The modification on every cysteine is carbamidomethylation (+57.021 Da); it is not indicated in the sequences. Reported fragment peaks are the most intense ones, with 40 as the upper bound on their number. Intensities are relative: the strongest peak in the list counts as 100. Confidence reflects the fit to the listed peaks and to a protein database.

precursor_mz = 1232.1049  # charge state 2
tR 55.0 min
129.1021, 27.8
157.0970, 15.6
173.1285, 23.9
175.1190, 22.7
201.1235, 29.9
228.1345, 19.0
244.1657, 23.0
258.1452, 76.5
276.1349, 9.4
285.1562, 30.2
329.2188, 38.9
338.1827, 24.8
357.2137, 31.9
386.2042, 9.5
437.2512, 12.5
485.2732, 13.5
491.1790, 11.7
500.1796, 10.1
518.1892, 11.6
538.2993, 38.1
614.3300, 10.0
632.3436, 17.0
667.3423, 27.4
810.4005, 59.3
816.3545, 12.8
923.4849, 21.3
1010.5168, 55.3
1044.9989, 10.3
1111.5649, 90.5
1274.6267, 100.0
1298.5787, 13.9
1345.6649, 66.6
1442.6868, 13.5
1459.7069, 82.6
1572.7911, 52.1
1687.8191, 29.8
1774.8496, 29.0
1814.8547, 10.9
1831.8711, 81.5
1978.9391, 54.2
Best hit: SLGVQFGSDLNAYTSIE(+14.02)ETVYR (prob. 0.90)
Precursor error: -0.5 ppm | Explained intensity: 93% | Cleavages seen: 20 of 21 | Observed mass: 2462.195 Da
What each peak is: 129.1021: int(GV-CO), 157.0970: int(GV), 173.1285: a2, 175.1190: y1, 201.1235: b2, 228.1345: int(VQ), 258.1452: b3, 276.1349: int(QF), 285.1562: int(GVQ), 329.2188: a4, 338.1827: y2, 357.2137: b4, 437.2512: y3, 485.2732: b5, 538.2993: y4, 614.3300: b6-H2O, 632.3436: b6, 667.3423: y5, 810.4005: y6, 923.4849: y7, 1010.5168: y8, 1044.9989: y18-H2O++, 1111.5649: y9, 1274.6267: y10, 1345.6649: y11, 1442.6868: y12-NH3, 1459.7069: y12, 1572.7911: y13, 1687.8191: y14, 1774.8496: y15, 1814.8547: y16-NH3, 1831.8711: y16, 1978.9391: y17

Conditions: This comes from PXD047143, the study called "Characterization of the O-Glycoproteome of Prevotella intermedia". The sample analysed here came from Prevotella intermedia ATCC 25611 = DSM 20706. Recorded for this sample: strain: ATCC 25611. Enzymatic digestion was performed using trypsin. Spectra from Orbitrap Fusion Lumos.